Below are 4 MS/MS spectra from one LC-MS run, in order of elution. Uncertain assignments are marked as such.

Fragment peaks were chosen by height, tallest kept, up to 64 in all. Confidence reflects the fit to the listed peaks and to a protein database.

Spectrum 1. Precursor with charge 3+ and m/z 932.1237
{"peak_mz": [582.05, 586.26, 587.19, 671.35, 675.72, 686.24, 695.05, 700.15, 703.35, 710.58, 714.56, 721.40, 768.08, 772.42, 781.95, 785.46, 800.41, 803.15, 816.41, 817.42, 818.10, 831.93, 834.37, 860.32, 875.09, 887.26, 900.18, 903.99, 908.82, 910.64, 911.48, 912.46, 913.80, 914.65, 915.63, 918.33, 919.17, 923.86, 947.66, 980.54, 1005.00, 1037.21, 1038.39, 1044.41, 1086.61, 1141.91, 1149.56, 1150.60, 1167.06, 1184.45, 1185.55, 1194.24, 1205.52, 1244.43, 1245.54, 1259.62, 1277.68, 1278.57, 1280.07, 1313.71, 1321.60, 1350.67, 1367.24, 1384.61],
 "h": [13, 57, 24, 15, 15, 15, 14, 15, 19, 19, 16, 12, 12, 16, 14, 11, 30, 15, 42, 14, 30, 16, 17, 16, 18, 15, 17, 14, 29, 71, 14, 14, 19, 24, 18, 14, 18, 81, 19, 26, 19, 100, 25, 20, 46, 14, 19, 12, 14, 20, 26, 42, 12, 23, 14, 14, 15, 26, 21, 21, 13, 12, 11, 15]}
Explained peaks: y(12)^2 = 710.58 | y(13)^2 = 768.08 | y(14)^2 = 831.93 | y(16)^2 = 923.86 | y(17)^2 = 980.54 | y(18)^2 = 1037.21 | y(19)^2 = 1086.61 | y(21)^2 = 1194.24 | y(23)^2 = 1280.07 | b(7) = 721.40 | b(8) = 834.37 | b(9) = 947.66 | b(12) = 1259.62 | b(17)^2 = 903.99 | b(7)-H2O = 703.35 | b(8)-H2O = 816.41 | y(9) or b(10) = 1044.41 | b(23)^2 or y(22)^2 = 1244.43 | b(8)-H2O M+1 = 817.42
Assignment: YAATSQVLLPSKDVM[Oxidation]Q[Deamidated]GTDEHVVC[Carbamidomethyl]K with an M+1 precursor 0.90
PTMs: oxidation on M15, deamidation on Q16 and carbamidomethylation on C24; Elemental formula: C119H193N31O42S2

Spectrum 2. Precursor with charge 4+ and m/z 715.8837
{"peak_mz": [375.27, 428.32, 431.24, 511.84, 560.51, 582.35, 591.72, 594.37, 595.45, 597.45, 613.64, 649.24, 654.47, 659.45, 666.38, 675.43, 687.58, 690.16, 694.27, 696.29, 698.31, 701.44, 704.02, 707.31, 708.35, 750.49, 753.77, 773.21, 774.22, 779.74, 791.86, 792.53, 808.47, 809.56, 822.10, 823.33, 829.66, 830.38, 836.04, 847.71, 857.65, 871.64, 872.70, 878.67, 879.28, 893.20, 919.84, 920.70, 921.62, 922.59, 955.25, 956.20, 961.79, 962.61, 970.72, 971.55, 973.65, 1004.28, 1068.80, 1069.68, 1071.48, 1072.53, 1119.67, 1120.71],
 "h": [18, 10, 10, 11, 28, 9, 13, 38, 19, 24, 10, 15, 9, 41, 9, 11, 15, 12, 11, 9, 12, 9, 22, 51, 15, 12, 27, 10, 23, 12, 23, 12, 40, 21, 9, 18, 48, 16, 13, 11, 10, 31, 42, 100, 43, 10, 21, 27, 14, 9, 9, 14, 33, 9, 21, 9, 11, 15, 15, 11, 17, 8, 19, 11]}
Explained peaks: y(4) = 431.24 | y(5) = 594.37 | y(6) = 707.31 | y(7) = 808.47 | y(8) = 921.62 | y(9)^2 = 511.84 | y(10) = 1119.67 | y(10)^2 = 560.51 | y(14)^2 = 774.22 | y(23)^3 = 829.66 | y(24)^3 = 878.67 | b(3) = 375.27 | b(9) = 1071.48 | b(15)^2 = 836.04 | b(16)^2 = 871.64 | b(18)^2 = 970.72 | y(5) M+1 = 595.45 | y(6) M+1 = 708.35 | y(8) M+1 = 922.59 | b(9) M+1 = 1072.53 | y(10) M+1 = 1120.71
Assignment: NLFLN[Deamidated]HSEN[Deamidated]ATAKDIAPTLTLYVGKK 0.55; alternatively N[Deamidated]LFLNHSEN[Deamidated]ATAKDIAPTLTLYVGKK 0.25; alternatively N[Deamidated]LFLN[Deamidated]HSENATAKDIAPTLTLYVGKK 0.10
Localization is not certain.

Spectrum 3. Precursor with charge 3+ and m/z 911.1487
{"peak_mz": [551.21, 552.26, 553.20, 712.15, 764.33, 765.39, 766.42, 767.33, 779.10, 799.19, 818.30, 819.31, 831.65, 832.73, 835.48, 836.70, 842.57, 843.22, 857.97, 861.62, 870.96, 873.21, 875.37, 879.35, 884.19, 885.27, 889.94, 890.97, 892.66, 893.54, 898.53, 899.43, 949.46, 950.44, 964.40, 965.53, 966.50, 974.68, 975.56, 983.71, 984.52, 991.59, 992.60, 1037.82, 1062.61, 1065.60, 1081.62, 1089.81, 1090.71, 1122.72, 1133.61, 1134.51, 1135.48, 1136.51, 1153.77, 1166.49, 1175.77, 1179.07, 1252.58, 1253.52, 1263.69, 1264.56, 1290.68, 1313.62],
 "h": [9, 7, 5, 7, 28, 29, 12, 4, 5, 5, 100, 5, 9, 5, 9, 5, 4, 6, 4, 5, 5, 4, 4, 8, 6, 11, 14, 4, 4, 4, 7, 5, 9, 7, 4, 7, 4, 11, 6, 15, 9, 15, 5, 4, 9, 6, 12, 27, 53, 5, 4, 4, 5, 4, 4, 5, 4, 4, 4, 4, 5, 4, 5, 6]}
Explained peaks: y(9) = 991.59 | y(10) = 1062.61 | y(11) = 1175.77 | y(12) = 1290.68 | y(16)^2 = 831.65 | y(20)^2 = 1065.60 | y(21)^2 = 1122.72 | b(12) = 1313.62 | b(16)^2 = 870.96 | b(21)^2 = 1133.61 | y(9)-NH3 = 974.68 | b(15)^2 or y(23)^3 = 835.48 | y(9)-NH3 M+1 = 975.56 | y(9) M+1 = 992.60
Assignment: NLFLNHSEN[Deamidated]ATAKDIAPTLTLYVGK 0.70; alternatively NLFLN[Deamidated]HSENATAKDIAPTLTLYVGK 0.10; alternatively something else 0.20
Localization is not certain.

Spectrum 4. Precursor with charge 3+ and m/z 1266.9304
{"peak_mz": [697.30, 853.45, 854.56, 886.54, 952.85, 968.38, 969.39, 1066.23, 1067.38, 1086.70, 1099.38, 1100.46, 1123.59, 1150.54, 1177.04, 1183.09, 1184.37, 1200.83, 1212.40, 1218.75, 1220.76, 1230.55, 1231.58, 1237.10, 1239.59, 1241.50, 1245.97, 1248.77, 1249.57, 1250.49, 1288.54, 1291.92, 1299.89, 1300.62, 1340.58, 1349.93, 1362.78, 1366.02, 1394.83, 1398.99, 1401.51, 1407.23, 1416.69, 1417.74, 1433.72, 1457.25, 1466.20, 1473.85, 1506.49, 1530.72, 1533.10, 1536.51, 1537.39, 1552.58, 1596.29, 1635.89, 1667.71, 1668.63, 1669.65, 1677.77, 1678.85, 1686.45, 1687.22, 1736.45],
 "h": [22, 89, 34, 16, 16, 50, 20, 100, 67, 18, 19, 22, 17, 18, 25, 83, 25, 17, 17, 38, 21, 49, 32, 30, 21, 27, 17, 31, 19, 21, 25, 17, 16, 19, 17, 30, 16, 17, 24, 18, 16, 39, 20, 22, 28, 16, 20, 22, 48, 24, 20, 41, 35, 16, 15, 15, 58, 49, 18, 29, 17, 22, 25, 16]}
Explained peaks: y(6) = 697.30 | y(8) = 853.45 | y(9) = 968.38 | y(11) = 1230.55 | y(12) = 1416.69 | y(13) = 1530.72 | y(14) = 1677.77 | y(16)^2 = 952.85 | y(18)^2 = 1066.23 | y(19)^2 = 1123.59 | y(23)^2 = 1349.93 | y(24)^2 = 1407.23 | y(26)^2 = 1506.49 | y(28)^2 = 1635.89 | y(29)^2 = 1686.45 | y(31)^3 = 1200.83 | b(10) = 1100.46 | b(14) = 1552.58 | b(15) = 1667.71 | b(23)^2 = 1366.02 | y(23)-H2O^2 = 1340.58 | y(8) M+1 = 854.56 | y(9) M+1 = 969.39 | y(11) M+1 = 1231.58 | b(15) M+1 = 1668.63 | y(14) M+1 = 1678.85
Assignment: TPEVTC[Carbamidomethyl]VVVDVSHEDPEVQFNWYVDGVEVHNAK with an M+1 precursor 0.85; alternatively something else 0.15
PTMs: carbamidomethylation on C6; Elemental formula: C168H249N43O56S

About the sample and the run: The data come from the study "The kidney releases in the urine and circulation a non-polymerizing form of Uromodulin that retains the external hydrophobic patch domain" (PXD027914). The sample was sourced from Homo sapiens. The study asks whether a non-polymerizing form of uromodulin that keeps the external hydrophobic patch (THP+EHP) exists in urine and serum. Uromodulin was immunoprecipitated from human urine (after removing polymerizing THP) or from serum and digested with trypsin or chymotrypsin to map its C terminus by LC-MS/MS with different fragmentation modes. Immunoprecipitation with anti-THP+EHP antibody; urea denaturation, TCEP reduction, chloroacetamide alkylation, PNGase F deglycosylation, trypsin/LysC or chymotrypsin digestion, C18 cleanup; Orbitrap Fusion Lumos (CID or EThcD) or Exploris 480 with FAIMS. Sample conditions: method: Orbitrap Fusion Lumos, trypsin digest, CID. Protease: trypsin. Method used for fragmentation: CID. Fragment masses are of low resolution, good to about 0.5 m/z.